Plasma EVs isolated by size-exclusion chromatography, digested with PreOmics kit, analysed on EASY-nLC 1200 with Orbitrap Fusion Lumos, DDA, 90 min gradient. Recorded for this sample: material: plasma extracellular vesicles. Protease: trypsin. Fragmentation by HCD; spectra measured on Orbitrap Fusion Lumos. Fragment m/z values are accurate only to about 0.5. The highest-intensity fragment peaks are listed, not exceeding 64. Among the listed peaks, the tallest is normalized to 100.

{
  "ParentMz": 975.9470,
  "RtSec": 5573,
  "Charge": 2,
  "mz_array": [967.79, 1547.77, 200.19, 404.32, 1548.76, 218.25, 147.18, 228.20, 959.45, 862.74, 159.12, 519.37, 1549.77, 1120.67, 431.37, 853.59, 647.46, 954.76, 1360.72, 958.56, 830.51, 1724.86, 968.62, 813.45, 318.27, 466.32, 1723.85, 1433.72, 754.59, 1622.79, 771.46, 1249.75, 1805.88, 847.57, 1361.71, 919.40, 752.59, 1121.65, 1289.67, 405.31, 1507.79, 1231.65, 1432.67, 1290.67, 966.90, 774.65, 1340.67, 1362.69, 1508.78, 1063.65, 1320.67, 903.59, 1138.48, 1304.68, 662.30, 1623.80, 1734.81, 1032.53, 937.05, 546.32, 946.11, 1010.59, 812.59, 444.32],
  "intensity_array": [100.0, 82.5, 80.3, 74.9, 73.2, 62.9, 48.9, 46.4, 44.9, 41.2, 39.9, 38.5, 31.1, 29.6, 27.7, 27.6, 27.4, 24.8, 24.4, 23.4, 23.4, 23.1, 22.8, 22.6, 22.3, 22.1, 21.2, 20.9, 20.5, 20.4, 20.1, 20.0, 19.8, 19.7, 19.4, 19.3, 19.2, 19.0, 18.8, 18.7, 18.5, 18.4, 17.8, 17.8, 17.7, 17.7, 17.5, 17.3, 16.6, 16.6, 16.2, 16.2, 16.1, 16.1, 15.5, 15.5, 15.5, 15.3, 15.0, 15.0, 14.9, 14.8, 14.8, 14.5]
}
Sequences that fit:
* NLTDFAEQYSIQDWAK and a sodium ion in place of a proton (+21.982 Da), position not fixed by the fragments - 90%
Observed mass: 1949.879 Da
Fragment matches:
147.18	y1+
159.12	Imm-W
200.19	a2+
218.25	y2+
228.20	b2+
404.32	y3+
405.31	y3+ isotope
444.32	b4+
519.37	y4+
647.46	y5+
662.30	b6+
754.59	y12++
813.45	b7+
830.51	y7-NH3+
847.57	y7+
853.59	y14-H2O++
862.74	y14++
966.90	prec-H2O++
1010.59	y8+
1120.67	y9-H2O+
1289.67	y10+
1290.67	y10+ isotope
1304.68	b11+
1360.72	y11+
1361.71	y11+ isotope
1432.67	b12+
1507.79	y12+
1508.78	y12+ isotope
1547.77	b13+
1548.76	b13+ isotope
1622.79	y13+
1623.80	y13+ isotope
1723.85	y14+
1724.86	y14+ isotope